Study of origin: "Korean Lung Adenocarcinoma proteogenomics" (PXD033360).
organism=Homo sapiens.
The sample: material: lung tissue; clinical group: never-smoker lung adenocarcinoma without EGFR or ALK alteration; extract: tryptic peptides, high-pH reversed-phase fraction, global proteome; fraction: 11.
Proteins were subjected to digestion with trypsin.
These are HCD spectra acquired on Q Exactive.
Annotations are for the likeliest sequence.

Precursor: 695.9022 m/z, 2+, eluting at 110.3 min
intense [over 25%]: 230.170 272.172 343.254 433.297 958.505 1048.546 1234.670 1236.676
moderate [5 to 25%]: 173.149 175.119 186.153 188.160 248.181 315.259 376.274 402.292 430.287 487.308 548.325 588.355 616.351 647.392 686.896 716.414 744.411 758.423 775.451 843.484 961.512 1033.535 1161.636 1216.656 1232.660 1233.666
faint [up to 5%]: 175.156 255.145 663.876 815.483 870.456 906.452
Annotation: 230.17: whole tag, 433.30: y2, 958.51: b7, 1048.55: y8, 343.25: b1, 744.41: b5, 315.26: a1, 616.35: b4, 548.33: y3, 430.29: b2, 961.51: y7, 376.27: y1, 647.39: y4, 487.31: b3, 686.90: precursor-H2O^2+, 588.36: a4, 843.48: b6, 775.45: y5, 716.41: a5, 402.29: a2, 758.42: y5-NH3, 815.48: a6
Sequence: [+229.1629]-LSGEQVDGK[+229.1629]
Chance of being right: 99%
Modified residues: a TMT 6/10/11-plex tag on the N-terminus and a TMT 6/10/11-plex tag on K9; Formula: C54[13C]8H105N13[15N]2O20; Explained intensity: 69%; Bond coverage: 8 of 8; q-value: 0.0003; From protein: Frizzled-6 (FZD6, O60353); Location: 628-636; Species: Homo sapiens; Precursor neutral mass: 1389.790 Da; Residues whose order the peaks leave open: none